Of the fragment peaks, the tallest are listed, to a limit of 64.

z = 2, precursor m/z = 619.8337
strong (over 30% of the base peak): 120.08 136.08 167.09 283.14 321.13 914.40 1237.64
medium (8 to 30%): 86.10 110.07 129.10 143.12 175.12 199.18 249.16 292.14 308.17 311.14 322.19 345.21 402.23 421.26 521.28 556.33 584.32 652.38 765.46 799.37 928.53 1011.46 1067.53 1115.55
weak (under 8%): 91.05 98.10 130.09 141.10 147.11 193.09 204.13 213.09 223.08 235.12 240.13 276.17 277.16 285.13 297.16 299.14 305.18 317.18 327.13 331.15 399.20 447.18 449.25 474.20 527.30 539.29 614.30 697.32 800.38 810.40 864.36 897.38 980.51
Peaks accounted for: y1 +K (147.11), y3 +PT (345.21), y4 +H[+57.0215] (539.29), y5 +I (652.38), y6 +L (765.46), y7 +Y (928.53), b2 +FY (311.14), b3 +Y (474.20), y1-18 (129.10), y1-17 (130.09), y4-18 (521.28), a2 (283.14), YL-28 internal (249.16), YL internal (277.16), H[+57.0215]P internal (292.14), YY-28 internal (299.14), IH[+57.0215] internal (308.17), YY internal (327.13), LIH[+57.0215] internal (421.26), YLIH[+57.0215] internal (584.32), immonium L/I (86.10), immonium H (110.07), immonium F (120.08), immonium Y (136.08)
Suggested sequence: FYYLIH[+57.0215]PTK (about even, 60%)
Measured neutral mass: 1237.653 Da

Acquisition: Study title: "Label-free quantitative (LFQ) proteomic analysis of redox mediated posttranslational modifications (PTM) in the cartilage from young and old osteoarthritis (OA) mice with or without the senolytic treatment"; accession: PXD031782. Sampled organism(s): Mus musculus. The sample: strain: C57BL/6; material: knee joint cartilage; health: osteoarthritis (anterior cruciate ligament transection). Digestion was done with trypsin. Instrument: Q Exactive HF.